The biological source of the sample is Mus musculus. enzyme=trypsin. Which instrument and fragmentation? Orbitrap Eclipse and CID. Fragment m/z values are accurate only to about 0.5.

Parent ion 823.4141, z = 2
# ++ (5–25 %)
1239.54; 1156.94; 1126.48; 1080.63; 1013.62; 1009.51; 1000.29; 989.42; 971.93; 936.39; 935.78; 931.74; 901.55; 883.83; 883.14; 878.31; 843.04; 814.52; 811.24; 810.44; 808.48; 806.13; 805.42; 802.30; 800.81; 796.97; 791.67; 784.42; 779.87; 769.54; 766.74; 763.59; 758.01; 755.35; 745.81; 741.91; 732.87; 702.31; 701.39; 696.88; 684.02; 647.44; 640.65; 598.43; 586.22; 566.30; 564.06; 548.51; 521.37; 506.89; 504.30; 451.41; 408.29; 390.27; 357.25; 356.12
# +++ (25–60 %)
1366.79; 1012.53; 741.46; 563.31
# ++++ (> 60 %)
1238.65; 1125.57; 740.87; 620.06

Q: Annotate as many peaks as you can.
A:
390.27 → y3-H2O
408.29 → y3
504.30 → y4-NH3
521.37 → y4
755.35 → b4
763.59 → y6
814.52 → prec-H2O²⁺
1012.53 → b6
1013.62 → b6 isotope
1125.57 → b7
1126.48 → b7 isotope
1238.65 → b8
1239.54 → b8 isotope
1366.79 → b9

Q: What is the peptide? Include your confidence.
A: [TMTpro]-FGDMQEIIQNF
Chance of being right: 99%
Lower-ranked matches: none

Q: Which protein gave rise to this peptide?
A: Protein NDRG2 (Ndrg2, Q9QYG0), residues 85 to 95 (shared; other genes: 1).

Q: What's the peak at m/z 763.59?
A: You are looking at y6 at m/z 763.59, which corresponds to the last 6 residues (EIIQNF), charge 1+.